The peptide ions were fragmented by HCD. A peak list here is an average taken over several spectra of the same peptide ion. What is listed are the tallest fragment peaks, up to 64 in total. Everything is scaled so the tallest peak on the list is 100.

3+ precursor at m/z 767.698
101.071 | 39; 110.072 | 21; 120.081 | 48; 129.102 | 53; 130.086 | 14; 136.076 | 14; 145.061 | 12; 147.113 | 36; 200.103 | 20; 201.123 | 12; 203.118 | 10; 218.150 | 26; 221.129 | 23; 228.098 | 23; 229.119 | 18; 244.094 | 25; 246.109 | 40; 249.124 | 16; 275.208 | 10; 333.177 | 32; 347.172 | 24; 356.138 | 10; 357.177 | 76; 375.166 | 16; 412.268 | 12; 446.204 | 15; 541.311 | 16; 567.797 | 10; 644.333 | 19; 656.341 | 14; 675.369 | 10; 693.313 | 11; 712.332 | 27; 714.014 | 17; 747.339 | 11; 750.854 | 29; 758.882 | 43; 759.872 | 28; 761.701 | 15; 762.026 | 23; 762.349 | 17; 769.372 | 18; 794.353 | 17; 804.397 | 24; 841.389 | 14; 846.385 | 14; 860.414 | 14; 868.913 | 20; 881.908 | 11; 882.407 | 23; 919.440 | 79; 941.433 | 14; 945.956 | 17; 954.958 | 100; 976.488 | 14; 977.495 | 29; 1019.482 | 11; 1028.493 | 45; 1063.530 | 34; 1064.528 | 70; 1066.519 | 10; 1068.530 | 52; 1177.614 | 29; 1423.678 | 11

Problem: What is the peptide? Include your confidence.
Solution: {"SGTFATEAIHW(diox)PESVDEHKK": 0.99}

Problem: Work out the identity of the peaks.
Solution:
110.072  imm. H
120.081  imm. F
129.102  y1-H2O
130.086  y1-NH3
145.061  b2
147.113  y1
221.129  TF-CO internal
228.098  b3-H2O
246.109  b3
249.124  TF internal
275.208  y2
356.138  HW(diox) internal
375.166  b4-H2O
412.268  y3
446.204  b5-H2O
541.311  y4
656.341  y5
712.332  y11++
747.339  b8-H2O
759.872  y12-H2O++
761.701  precursor-H2O+++
762.026  precursor-NH3+++
762.349  precursor-NH3+++ iso1
804.397  y13++
860.414  b9-H2O
868.913  y14++
919.440  y15++
945.956  y16-H2O++
954.958  y16++
1019.482  y17-H2O++
1028.493  y17++
1068.530  y9

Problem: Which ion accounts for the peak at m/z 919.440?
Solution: The peak at m/z 919.440 is assigned to y15++, which represents the last 15 residues (TEAIHWPESVDEHKK), charge 2+.

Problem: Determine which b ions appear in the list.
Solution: b2 and b3.